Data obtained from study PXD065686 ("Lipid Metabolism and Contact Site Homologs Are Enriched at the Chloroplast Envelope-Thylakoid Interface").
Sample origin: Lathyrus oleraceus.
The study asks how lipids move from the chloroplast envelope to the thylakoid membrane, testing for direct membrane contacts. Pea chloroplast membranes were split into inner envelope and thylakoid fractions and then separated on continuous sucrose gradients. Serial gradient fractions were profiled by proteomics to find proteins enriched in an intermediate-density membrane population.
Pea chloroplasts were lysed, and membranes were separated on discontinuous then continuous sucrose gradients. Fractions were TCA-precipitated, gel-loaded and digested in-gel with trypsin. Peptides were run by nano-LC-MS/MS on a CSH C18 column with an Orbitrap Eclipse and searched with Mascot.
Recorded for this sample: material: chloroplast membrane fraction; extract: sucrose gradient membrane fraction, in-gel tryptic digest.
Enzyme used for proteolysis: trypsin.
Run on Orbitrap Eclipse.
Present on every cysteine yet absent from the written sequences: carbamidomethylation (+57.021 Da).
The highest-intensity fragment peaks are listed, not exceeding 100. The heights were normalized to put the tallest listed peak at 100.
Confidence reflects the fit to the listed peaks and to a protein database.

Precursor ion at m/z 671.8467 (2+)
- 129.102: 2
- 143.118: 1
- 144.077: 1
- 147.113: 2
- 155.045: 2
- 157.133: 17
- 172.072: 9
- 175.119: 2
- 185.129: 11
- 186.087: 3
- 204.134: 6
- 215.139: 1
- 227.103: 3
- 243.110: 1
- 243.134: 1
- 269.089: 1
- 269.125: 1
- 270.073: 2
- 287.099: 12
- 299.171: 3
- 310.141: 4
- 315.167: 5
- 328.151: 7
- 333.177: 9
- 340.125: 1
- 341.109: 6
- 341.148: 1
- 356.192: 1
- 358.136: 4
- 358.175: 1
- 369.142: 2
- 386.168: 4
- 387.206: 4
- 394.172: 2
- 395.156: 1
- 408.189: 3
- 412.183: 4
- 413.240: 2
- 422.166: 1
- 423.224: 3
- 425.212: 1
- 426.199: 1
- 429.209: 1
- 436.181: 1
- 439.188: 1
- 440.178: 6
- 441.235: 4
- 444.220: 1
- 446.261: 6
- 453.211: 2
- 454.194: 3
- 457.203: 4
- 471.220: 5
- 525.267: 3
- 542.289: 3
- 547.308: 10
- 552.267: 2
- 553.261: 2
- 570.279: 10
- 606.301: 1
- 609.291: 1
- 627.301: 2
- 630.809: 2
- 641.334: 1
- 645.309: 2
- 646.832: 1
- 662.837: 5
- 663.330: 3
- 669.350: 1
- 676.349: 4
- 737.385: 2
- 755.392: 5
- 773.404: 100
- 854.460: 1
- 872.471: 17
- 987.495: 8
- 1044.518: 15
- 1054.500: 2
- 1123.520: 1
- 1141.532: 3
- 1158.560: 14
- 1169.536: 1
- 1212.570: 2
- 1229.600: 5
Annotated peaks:
- y1 +K, 147.113
- y2 +G, 204.134
- y3 +E, 333.177
- y4 +I, 446.261
- y5 +T, 547.308
- y6 +E, 676.349
- y7 +P, 773.404
- y7++, 387.206
- y8 +V, 872.471
- y9 +D, 987.495
- y10 +G, 1044.518
- y11 +N, 1158.560
- y12 +A, 1229.600
- b2 +IA, 185.129
- b3 +N, 299.171
- b4 +G, 356.192
- b5 +D, 471.220
- y1-H2O, 129.102
- y3-H2O, 315.167
- y7-H2O, 755.392
- y8-H2O, 854.460
- y11-NH3, 1141.532
- y12-NH3, 1212.570
- y12-H2O++, 606.301
- b5-H2O, 453.211
- b5-NH3, 454.194
- b6-NH3, 553.261
- a2, 157.133
- parent-H2O++, 662.837
- parent-NH3++, 663.330
- internal NG-CO, 144.077
- internal NG, 172.072
- internal AN, 186.087
- internal TI, 215.139
- internal PE, 227.103
- internal ANG, 243.110
- internal IE, 243.134
- internal NGD, 287.099
- internal PET-H2O, 310.141
- internal PET, 328.151
- internal ANGD, 358.136
- internal NGDV, 386.168
- internal PETI, 441.235
- internal PETIE, 570.279
- internal PETIEG, 627.301
Best candidate: IANGDVPETIEGK (confidence 99%)
Elemental formula: C57H95N15O22
Theoretical neutral mass: 1341.6776 Da
Mass error: +0.9 ppm
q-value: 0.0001